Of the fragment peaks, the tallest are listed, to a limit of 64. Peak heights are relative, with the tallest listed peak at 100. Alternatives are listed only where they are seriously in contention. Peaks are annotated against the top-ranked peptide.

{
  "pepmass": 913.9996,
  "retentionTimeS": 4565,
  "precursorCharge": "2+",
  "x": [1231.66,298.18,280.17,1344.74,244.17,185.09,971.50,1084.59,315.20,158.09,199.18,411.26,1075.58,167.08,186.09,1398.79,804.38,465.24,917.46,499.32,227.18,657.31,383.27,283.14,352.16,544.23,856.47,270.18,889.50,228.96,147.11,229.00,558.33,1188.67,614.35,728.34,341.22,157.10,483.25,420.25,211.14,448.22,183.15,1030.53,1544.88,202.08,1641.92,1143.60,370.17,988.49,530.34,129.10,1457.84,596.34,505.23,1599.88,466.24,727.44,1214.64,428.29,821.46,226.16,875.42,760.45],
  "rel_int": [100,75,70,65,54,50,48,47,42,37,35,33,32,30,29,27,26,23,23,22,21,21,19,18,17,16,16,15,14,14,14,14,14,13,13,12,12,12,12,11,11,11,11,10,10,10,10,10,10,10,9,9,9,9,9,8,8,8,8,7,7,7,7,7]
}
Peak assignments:
147.11 y1 +K
244.17 y2 +P
315.20 y3 +A
428.29 y4 +I
499.32 y5 +A
614.35 y6 +D
727.44 y7 +I
856.47 y8 +E
1084.59 y10 +ID
1231.66 y11 +F
1344.74 y12 +I
1457.84 y13 +I
1544.88 y14 +S
1641.92 y15 +P
821.46 y15^2
186.09 b2 +NA
283.14 b3 +P
370.17 b4 +S
483.25 b5 +I
596.34 b6 +I
971.50 b9 +FID
129.10 y1-18
226.16 y2-18
298.18 y3-17
411.26 y4-17
1214.64 y11-17
352.16 b4-18
465.24 b5-18
466.24 b5-17
158.09 a2
157.10 int PS-28
167.08 int PS-18
185.09 int PS
199.18 int II-28
227.18 int II
505.23 int FIDE
558.33 int PSIIF
Sequences that fit: {"NAPSIIFIDEIDAIAPK": "secure, 99%"}
Elemental formula: C84H135N19O26
Calculated mass: 1825.9826 Da
Error: +1.1 ppm
Explained intensity: 68%
Bonds covered: 14 of 16
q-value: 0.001
Residues the ladder does not order: N1-A2, I8-D9

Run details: Sample details: organism: Metallosphaera javensis and Candidatus Micrarchaeota ARM-1; material: whole cells; treatment: co-culture with symbiont ARM-1. Protein cleavage by trypsin. The measurements used Orbitrap Exploris 480 as the mass spectrometer and HCD for fragmentation.